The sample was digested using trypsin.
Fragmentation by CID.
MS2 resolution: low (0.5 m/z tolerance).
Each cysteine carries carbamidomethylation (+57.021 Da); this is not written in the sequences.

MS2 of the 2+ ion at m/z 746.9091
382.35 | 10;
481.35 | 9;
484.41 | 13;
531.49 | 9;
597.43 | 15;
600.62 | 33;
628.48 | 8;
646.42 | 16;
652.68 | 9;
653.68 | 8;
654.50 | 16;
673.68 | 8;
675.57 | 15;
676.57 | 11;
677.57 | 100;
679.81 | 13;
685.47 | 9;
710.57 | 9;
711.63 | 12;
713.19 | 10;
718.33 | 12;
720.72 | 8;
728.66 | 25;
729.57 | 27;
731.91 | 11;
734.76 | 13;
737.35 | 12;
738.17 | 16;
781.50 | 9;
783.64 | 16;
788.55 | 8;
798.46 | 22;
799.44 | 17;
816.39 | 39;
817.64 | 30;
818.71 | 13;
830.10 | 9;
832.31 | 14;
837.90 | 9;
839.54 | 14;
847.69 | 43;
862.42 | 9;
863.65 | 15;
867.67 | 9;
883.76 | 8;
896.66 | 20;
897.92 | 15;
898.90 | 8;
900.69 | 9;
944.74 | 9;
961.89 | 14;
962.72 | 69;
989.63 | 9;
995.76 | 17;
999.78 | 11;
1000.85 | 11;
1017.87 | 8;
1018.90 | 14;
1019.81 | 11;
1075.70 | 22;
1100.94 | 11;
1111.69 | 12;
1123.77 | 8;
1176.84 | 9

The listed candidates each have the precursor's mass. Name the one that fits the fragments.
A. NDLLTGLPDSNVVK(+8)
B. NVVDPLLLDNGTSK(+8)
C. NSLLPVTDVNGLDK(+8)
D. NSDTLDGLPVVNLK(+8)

NSDTLDGLPVVNLK(+8), candidate D.

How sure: 0.99
Ions assigned:
382.35 y3
481.35 y4
531.49 b5
628.48 b6-H2O
646.42 b6
677.57 y6
685.47 b7-H2O
738.17 parent-H2O++
788.55 a8
798.46 b8-H2O
816.39 b8
847.69 y8
962.72 y9
1075.70 y10
1111.69 b11
1176.84 y11